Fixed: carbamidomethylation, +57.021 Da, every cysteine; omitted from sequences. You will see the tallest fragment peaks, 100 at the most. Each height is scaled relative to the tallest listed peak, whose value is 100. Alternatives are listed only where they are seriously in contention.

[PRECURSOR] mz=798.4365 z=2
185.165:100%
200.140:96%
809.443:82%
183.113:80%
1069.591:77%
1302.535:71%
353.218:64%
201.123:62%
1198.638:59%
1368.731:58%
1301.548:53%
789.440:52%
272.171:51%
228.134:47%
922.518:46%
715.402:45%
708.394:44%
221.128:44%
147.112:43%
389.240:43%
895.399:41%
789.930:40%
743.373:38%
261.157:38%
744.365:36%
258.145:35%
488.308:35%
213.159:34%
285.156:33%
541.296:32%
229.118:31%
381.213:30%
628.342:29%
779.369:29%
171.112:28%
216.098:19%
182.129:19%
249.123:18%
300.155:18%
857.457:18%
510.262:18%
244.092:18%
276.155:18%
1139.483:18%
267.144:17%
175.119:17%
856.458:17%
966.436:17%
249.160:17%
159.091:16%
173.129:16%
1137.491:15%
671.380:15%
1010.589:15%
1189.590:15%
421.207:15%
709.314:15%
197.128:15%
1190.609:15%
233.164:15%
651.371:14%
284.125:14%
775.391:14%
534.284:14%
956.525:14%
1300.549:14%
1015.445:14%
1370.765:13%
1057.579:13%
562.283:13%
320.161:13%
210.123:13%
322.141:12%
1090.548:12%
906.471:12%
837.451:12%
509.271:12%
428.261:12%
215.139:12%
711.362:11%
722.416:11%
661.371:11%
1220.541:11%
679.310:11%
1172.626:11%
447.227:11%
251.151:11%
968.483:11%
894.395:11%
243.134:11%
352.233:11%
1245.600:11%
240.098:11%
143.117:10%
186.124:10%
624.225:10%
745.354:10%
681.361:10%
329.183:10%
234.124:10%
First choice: QVGLEFLTGYVIEK [99%]
Modified residues: none
Monoisotopic mass: 1594.8607 Da
Precursor mass error: -1.4 ppm
Cleavages seen: 12 of 13
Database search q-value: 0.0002
Protein match: Uncharacterized protein (B9G79_03970, A0A1Z3N5P8)
Protein's organism: Bdellovibrio bacteriovorus
Measured neutral mass: 1594.858 Da
Matched peaks:
  147.112 y1
  200.140 a2
  210.123 b2-H2O
  228.134 b2
  258.145 y2-H2O
  267.144 b3-H2O
  276.155 y2
  285.156 b3
  300.155 GLE internal
  320.161 GYV internal
  322.141 TGY internal
  381.213 b4-NH3
  389.240 y3
  421.207 TGYV internal
  447.227 GLEF internal
  488.308 y4
  509.271 b5-H2O
  510.262 b5-NH3
  651.371 y5
  708.394 y6
  789.440 precursor-H2O²⁺
  789.930 precursor-NH3²⁺
  809.443 y7
  922.518 y8
  1069.591 y9
  1090.548 b10-H2O
  1190.609 b11-NH3
  1198.638 y10
  1368.731 y12

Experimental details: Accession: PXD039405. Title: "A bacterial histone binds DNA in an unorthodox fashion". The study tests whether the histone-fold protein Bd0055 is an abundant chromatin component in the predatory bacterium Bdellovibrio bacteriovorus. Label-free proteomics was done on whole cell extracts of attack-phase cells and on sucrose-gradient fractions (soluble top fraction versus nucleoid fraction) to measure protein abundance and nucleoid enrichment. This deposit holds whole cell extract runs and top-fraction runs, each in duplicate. Experimental condition: organism: Bdellovibrio bacteriovorus; material: cells; extract: whole cell extract; method: Q Exactive, HCD, 120 min gradient. The digesting enzyme was trypsin. The technique used to fragment the peptides was HCD.